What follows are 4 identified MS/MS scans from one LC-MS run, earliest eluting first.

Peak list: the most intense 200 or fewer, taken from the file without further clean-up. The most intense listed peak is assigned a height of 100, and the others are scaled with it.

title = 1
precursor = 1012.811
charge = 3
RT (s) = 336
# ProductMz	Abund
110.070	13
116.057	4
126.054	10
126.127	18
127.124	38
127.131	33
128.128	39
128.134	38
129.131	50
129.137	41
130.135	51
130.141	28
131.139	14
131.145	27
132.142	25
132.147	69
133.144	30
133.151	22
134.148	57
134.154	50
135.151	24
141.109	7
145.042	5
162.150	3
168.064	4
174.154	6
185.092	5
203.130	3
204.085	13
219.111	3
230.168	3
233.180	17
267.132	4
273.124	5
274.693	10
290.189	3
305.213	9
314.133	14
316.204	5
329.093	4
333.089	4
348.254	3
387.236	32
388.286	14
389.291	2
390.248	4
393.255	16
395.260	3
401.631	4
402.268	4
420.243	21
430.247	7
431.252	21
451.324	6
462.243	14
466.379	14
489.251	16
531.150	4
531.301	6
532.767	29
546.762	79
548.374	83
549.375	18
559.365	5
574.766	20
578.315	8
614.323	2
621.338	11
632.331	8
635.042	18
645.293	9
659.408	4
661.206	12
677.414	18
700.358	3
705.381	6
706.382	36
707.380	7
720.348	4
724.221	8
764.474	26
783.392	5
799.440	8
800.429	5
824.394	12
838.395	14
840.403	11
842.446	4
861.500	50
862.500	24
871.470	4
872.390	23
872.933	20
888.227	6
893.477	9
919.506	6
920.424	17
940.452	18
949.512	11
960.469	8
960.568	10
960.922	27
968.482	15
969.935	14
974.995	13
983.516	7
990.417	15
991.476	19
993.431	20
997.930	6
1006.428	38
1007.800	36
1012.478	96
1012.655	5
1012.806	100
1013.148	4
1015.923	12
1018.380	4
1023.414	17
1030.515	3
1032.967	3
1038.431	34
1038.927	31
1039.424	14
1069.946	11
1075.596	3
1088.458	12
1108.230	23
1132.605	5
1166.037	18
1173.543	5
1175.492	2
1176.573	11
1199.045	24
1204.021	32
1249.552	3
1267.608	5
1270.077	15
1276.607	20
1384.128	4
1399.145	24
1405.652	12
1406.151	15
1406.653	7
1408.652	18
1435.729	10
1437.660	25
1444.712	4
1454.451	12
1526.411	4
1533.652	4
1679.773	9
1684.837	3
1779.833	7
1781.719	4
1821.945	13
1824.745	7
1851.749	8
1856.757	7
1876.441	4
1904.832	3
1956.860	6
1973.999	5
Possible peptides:
1. [+304.2071]-DSAQRDDM[+15.9949]IFEDC[+57.0215]GDVPSEPK[+304.2071] at M+1 (secure, 99%)
Formula: C114[13C]14H201N29[15N]4O47S2
Fragment annotation: 451.324 (y1); 548.374 (y2); 274.693 (y2^2); 677.414 (y3); 861.500 (y5); 431.252 (y5^2); 960.568 (y6); 1075.596 (y7); 1132.605 (y8); 420.243 (b1); 578.315 (b3); 706.382 (b4); 489.251 (b6^2); 546.762 (b7^2); 872.390 (b12^2); 1038.431 (b15^2); 659.408 (y3-H2O); 1779.833 (y13-NH3); 960.469 (b6-NH3); 1679.773 (b12-CH4SO); 1012.478 (p^3); 314.133 (int(PSE)); 333.089 (int(DC[+57.0215]G)); 305.213 (cleaved tag); 126.127 (reporter ion); 127.124 (reporter ion); 127.131 (reporter ion); 128.128 (reporter ion); 128.134 (reporter ion); 129.131 (reporter ion); 129.137 (reporter ion); 130.135 (reporter ion); 130.141 (reporter ion); 131.139 (reporter ion); 131.145 (reporter ion); 132.142 (reporter ion); 132.147 (reporter ion); 133.144 (reporter ion); 133.151 (reporter ion); 134.148 (reporter ion); 134.154 (reporter ion); 135.151 (reporter ion); 549.375 (y2 isotope); 707.380 (b4 isotope); 862.500 (y5 isotope); 1012.806 (p^3 isotope); 1013.148 (p^3 2nd isotope); 1038.927 (b15^2 isotope); 1039.424 (b15^2 2nd isotope)

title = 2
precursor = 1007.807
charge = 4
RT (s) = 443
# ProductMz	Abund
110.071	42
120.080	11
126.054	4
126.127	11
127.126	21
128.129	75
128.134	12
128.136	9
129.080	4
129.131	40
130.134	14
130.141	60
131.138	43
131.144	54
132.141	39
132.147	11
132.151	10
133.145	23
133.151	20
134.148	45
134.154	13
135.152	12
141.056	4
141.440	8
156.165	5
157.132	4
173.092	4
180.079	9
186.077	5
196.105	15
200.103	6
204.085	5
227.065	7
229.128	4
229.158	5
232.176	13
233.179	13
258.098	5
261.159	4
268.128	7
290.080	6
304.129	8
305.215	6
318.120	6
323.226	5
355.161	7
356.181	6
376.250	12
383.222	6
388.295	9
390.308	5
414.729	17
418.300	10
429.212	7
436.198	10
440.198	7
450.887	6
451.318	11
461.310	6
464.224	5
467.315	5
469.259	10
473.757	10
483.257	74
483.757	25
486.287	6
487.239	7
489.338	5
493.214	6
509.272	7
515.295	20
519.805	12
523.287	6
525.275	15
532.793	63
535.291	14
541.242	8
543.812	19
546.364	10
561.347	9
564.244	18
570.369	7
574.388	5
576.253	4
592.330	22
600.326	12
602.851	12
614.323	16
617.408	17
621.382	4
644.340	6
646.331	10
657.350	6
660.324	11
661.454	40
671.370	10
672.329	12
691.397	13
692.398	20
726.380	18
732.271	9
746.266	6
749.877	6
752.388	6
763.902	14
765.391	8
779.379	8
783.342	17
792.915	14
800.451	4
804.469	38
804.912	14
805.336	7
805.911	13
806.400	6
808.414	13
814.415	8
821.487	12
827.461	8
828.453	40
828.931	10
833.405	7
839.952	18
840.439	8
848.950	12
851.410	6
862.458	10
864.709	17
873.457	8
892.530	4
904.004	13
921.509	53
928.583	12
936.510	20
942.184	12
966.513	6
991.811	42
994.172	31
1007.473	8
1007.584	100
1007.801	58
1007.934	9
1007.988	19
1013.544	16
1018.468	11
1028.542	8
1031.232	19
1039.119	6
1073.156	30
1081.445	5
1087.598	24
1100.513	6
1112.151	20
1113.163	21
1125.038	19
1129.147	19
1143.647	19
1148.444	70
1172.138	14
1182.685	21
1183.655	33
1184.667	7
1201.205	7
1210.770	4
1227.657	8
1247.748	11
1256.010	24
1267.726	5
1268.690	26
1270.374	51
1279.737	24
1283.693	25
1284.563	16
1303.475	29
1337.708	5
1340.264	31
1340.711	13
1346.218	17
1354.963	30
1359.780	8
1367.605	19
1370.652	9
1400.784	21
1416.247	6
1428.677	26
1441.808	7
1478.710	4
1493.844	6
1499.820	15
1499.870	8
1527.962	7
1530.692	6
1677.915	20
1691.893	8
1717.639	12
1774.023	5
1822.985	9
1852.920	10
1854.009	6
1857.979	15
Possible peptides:
1. [+304.2071]-ALSDHHVYLEGTLLK[+304.2071]PNM[+15.9949]VTPGHAC[+57.0215]PIK[+304.2071] at M+1 (probable, 90%)
2. [+304.2071]-ALSDHHVYLEGTLLK[+304.2071]P[+15.9949]NMVTPGHAC[+57.0215]PIK[+304.2071] at M+1 (outside chance, 10%)
These differ only in where the modification sits.
Formula: C162[13C]21H295N41[15N]6O49S2
Fragment annotation under the best match: 451.318 (y1); 661.454 (y3); 821.487 (y4); 892.530 (y5); 515.295 (y6^2); 543.812 (y7^2); 1183.655 (y8); 592.330 (y8^2); 692.398 (y10^2); 1087.598 (y14^2); 1279.737 (y18^2); 1400.784 (y20^2); 376.250 (b1); 489.338 (b2); 691.397 (b4); 828.453 (b5); 414.729 (b5^2); 483.257 (b6^2); 532.793 (b7^2); 1227.657 (b8); 614.323 (b8^2); 1340.711 (b9); 763.902 (b11^2); 814.415 (b12^2); 1854.009 (b14); 1143.647 (b15^2); 1499.820 (b22^2); 804.469 (y4-NH3); 535.291 (y7-NH3^2); 862.458 (y13-H2O^2); 726.380 (b10-H2O^2); 800.451 (a5); 110.071 (immonium H); 305.215 (cleaved tag); 126.127 (reporter ion); 127.126 (reporter ion); 128.129 (reporter ion); 128.134 (reporter ion); 128.136 (reporter ion); 129.131 (reporter ion); 130.134 (reporter ion); 130.141 (reporter ion); 131.138 (reporter ion); 131.144 (reporter ion); 132.141 (reporter ion); 132.147 (reporter ion); 132.151 (reporter ion); 133.145 (reporter ion); 133.151 (reporter ion); 134.148 (reporter ion); 134.154 (reporter ion); 135.152 (reporter ion); 483.757 (b6^2 isotope); 1184.667 (y8 isotope)

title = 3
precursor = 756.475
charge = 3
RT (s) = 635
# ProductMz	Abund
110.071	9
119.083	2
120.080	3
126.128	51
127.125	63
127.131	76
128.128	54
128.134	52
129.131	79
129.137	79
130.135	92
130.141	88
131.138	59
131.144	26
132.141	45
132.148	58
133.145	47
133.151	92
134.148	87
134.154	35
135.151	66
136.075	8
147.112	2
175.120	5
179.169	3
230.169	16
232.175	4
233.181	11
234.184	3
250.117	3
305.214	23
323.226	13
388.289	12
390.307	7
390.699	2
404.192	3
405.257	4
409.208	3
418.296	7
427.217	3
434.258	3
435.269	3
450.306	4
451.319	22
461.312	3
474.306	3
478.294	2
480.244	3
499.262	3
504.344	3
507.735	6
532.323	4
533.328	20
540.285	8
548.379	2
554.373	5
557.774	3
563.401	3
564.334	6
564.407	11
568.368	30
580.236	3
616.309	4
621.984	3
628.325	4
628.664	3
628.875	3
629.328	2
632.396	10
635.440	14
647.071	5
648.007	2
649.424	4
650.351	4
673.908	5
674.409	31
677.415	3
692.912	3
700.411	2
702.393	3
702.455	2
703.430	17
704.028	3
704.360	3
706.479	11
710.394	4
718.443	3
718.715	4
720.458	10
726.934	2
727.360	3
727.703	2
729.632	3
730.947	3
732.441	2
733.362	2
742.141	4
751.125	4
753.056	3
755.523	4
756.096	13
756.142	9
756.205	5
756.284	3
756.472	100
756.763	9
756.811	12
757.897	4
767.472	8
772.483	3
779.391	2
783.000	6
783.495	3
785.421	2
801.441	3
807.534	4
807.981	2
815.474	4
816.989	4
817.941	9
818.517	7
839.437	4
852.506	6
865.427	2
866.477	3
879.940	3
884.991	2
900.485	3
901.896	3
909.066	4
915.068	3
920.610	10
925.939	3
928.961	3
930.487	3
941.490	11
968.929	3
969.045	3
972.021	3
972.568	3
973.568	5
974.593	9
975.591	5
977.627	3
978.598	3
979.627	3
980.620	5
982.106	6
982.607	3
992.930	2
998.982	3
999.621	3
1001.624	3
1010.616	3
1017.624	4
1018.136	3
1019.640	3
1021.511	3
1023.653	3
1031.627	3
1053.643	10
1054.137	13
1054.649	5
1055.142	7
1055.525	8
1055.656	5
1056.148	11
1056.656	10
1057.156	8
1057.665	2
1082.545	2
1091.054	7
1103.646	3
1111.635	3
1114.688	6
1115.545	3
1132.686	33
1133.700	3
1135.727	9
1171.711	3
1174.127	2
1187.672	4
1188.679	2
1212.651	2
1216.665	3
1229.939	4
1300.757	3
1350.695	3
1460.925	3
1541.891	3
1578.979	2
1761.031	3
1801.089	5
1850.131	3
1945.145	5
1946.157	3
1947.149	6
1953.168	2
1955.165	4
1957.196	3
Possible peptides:
1. [+304.2071]-LDVAK[+304.2071]PDLTAALK[+304.2071] (secure, 99%)
Formula: C85[13C]21H182N18[15N]6O28; Termini: one end was not made by the enzyme
Fragment annotation: 451.319 (y1); 564.407 (y2); 635.440 (y3); 706.479 (y4); 807.534 (y5); 920.610 (y6); 1132.686 (y8); 783.000 (y9^2); 818.517 (y10^2); 1850.131 (y12); 418.296 (b1); 533.328 (b2); 632.396 (b3); 703.430 (b4); 1135.727 (b5); 568.368 (b5^2); 674.409 (b7^2); 1460.925 (b8); 730.947 (b8^2); 816.989 (b10^2); 852.506 (b11^2); 909.066 (b12^2); 1017.624 (y7-H2O); 1114.688 (y8-H2O); 772.483 (b9-H2O^2); 807.981 (b10-H2O^2); 390.307 (a1); 756.472 (p^3); 427.217 (int(PDLT)); 504.344 (int(AK[+304.2071])); 718.443 (int(DVAK[+304.2071])); 305.214 (cleaved tag); 126.128 (reporter ion); 127.125 (reporter ion); 127.131 (reporter ion); 128.128 (reporter ion); 128.134 (reporter ion); 129.131 (reporter ion); 129.137 (reporter ion); 130.135 (reporter ion); 130.141 (reporter ion); 131.138 (reporter ion); 131.144 (reporter ion); 132.141 (reporter ion); 132.148 (reporter ion); 133.145 (reporter ion); 133.151 (reporter ion); 134.148 (reporter ion); 134.154 (reporter ion); 135.151 (reporter ion); 756.811 (p^3 isotope); 783.495 (y9^2 isotope)

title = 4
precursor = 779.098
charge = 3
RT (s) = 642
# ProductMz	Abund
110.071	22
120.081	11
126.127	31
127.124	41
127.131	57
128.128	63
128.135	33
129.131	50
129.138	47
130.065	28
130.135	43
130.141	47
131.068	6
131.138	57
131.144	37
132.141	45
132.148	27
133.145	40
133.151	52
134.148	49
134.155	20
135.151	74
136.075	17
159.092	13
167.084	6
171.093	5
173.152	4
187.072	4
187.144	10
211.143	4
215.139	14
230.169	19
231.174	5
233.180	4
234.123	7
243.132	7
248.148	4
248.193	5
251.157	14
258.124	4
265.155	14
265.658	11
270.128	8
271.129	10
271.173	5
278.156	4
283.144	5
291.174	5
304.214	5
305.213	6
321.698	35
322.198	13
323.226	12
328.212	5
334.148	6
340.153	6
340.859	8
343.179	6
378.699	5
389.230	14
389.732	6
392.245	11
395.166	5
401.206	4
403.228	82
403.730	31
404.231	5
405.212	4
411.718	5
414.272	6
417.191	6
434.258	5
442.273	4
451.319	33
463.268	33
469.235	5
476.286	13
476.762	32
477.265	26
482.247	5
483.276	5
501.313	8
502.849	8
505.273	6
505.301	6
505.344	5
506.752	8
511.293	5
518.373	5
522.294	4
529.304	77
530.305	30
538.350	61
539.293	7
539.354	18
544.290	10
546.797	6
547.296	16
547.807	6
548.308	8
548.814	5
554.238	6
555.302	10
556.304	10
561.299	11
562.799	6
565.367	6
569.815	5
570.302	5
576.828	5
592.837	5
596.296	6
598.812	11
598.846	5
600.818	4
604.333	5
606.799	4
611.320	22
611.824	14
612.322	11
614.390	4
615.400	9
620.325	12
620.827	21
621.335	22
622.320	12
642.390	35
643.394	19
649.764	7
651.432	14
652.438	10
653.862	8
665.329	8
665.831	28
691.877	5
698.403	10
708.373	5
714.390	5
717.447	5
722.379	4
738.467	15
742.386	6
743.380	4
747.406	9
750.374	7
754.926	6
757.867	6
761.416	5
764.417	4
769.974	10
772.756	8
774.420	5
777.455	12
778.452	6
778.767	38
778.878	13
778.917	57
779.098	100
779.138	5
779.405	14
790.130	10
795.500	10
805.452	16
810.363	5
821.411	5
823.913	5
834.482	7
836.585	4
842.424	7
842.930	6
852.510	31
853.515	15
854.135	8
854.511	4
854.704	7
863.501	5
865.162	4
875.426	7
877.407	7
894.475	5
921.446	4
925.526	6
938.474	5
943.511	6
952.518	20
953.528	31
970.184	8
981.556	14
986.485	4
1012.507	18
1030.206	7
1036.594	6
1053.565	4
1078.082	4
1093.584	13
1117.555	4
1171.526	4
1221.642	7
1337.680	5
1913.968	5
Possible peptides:
1. [+304.2071]-SHIYFWTLEGGSLSK[+304.2071] at M+2 (secure, 99%)
Formula: C97[13C]14H167N21[15N]4O29
Fragment annotation: 451.319 (y1); 538.350 (y2); 651.432 (y3); 738.467 (y4); 852.510 (y6); 981.556 (y7); 392.245 (b1); 529.304 (b2); 265.155 (b2^2); 642.390 (b3); 321.698 (b3^2); 805.452 (b4); 403.228 (b4^2); 952.518 (b5); 476.762 (b5^2); 620.325 (b7^2); 894.475 (y13-NH3^2); 511.293 (b2-H2O); 1221.642 (b7-H2O); 611.320 (b7-H2O^2); 501.313 (a2); 614.390 (a3); 777.455 (a4); 772.756 (p-NH3^3); 187.072 (int(EG)); 187.144 (int(TL-CO)); 215.139 (int(TL)); 243.132 (int(LE)); 110.071 (immonium H); 120.081 (immonium F); 136.075 (immonium Y); 159.092 (immonium W); 305.213 (cleaved tag); 126.127 (reporter ion); 127.124 (reporter ion); 127.131 (reporter ion); 128.128 (reporter ion); 128.135 (reporter ion); 129.131 (reporter ion); 129.138 (reporter ion); 130.135 (reporter ion); 130.141 (reporter ion); 131.138 (reporter ion); 131.144 (reporter ion); 132.141 (reporter ion); 132.148 (reporter ion); 133.145 (reporter ion); 133.151 (reporter ion); 134.148 (reporter ion); 134.155 (reporter ion); 135.151 (reporter ion); 265.658 (b2^2 isotope); 322.198 (b3^2 isotope); 403.730 (b4^2 isotope); 404.231 (b4^2 2nd isotope); 477.265 (b5^2 isotope); 530.305 (b2 isotope); 539.354 (y2 isotope); 611.824 (b7-H2O^2 isotope); 612.322 (b7-H2O^2 2nd isotope); 620.827 (b7^2 isotope); 643.394 (b3 isotope); 652.438 (y3 isotope); 778.452 (a4 isotope); 853.515 (y6 isotope); 854.511 (y6 2nd isotope); 953.528 (b5 isotope)

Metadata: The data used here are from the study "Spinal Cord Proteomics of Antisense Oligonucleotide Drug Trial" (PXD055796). Organism(s): Homo sapiens. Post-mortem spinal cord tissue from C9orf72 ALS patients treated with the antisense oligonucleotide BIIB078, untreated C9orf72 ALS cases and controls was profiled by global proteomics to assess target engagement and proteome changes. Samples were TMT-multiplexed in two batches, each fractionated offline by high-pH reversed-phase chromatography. Experimental condition: run type: fraction series; material: spinal cord tissue; extract: high-pH reversed-phase peptide fraction; fraction: 25. The digesting enzyme was trypsin. The fragmentation method was HCD, and the measurements were made on Orbitrap Astral.